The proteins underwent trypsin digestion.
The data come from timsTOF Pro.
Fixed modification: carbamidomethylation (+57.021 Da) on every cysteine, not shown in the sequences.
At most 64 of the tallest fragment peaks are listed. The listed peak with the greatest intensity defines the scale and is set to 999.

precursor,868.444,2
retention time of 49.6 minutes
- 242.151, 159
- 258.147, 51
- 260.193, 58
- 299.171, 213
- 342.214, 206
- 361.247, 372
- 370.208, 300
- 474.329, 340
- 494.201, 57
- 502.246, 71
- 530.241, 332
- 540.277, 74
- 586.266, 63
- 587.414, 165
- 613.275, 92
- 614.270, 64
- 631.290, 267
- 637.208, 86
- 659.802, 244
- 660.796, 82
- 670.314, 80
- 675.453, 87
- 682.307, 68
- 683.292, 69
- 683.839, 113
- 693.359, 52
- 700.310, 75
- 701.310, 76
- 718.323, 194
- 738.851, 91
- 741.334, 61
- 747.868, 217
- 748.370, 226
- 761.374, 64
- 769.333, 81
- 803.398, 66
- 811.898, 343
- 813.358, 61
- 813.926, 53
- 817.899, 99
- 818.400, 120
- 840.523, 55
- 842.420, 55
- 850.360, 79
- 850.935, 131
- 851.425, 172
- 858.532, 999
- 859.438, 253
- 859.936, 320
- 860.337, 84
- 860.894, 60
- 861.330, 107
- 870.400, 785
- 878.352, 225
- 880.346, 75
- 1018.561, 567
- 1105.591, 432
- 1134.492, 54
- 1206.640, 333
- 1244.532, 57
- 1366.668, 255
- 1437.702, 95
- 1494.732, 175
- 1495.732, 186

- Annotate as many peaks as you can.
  {"y2 +LK": 260.19, "y3 +T": 361.25, "y4 +I": 474.33, "y5 +I": 587.41, "y8 +PSS": 858.53, "y9 +C": 1018.56, "y10 +S": 1105.59, "y11 +T": 1206.64, "y12 +C": 1366.67, "y12^2+": 683.84, "y13 +A": 1437.70, "y14 +G": 1494.73, "y14^2+": 747.87, "y15^2+ +Q": 811.90, "b2 +LQ": 242.15, "b3 +G": 299.17, "b4 +A": 370.21, "b5 +C": 530.24, "b6 +T": 631.29, "b7 +S": 718.32, "b8 +C": 878.35, "y8-H2O": 840.52, "b6-H2O": 613.28, "b6-NH3": 614.27, "b7-H2O": 700.31, "b8-H2O": 860.34, "b8-NH3": 861.33, "b12-H2O": 1244.53, "a4": 342.21, "a5": 502.25, "a8": 850.36, "precursor-H2O^2+": 859.44, "precursor-NH3^2+": 859.94, "y14^2+ M+1": 748.37, "y14 M+1": 1495.73}

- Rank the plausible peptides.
  LQGACTSCPSSIITLK (confidence 0.99)

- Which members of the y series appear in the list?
  y2, y3, y4, y5, y8, y9, y10, y11, y12, y13, y14 and y15.